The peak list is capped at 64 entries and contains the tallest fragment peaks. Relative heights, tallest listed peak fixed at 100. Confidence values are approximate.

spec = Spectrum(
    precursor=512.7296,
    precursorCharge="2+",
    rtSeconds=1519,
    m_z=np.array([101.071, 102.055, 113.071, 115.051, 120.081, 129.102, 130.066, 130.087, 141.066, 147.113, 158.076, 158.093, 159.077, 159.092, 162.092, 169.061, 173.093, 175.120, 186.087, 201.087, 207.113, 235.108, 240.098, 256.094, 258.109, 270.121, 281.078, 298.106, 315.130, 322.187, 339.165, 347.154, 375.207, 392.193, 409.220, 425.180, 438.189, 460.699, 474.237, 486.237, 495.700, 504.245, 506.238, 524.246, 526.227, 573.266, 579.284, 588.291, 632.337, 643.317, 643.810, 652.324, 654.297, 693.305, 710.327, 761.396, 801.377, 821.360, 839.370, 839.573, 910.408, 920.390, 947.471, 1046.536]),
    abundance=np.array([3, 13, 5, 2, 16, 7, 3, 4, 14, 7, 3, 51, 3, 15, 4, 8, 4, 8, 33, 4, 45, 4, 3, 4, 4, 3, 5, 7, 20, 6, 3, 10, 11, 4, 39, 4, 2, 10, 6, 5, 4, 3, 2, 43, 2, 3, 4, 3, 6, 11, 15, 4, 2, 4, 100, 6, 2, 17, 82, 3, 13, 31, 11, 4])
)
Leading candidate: NAEWDSFR (99%)
Elemental formula: C45H61N13O15 | Calculated monoisotopic mass: 1023.4410 Da | Mass error: +3.5 ppm | Bond coverage: 7 of 7 | From protein: Glutamine synthetase (glnA, O59648) | Species: Methanococcus maripaludis | Stretches of unproven order: none
Peaks accounted for: y5 (710.327); y6 (839.370); a2 (158.093); SF-CO internal (207.113); y4 (524.246); y3 (409.220); b2 (186.087); b3 (315.130); y6-H2O (821.360); Imm-F (120.081); Imm-W (159.092); Imm-E (102.055); y7 (910.408); y5-NH3++ (347.154); y1 (175.120); b2-NH3 (169.061); b3-NH3 (298.106); y2 (322.187); AE-CO internal (173.093); AE internal (201.087); y5-NH3 (693.305); SF internal (235.108); y3-NH3 (392.193); y4-H2O (506.238)

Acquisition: The study's record names Nitratidesulfovibrio vulgaris str. Hildenborough and Methanococcus maripaludis S2. Sample details: treatment: monoculture; material: whole cells; medium: CCMA medium, anaerobic, 37 °C; time: stationary phase. For digestion, trypsin was used. The measurements used Orbitrap Exploris 480 as the mass spectrometer and HCD for fragmentation.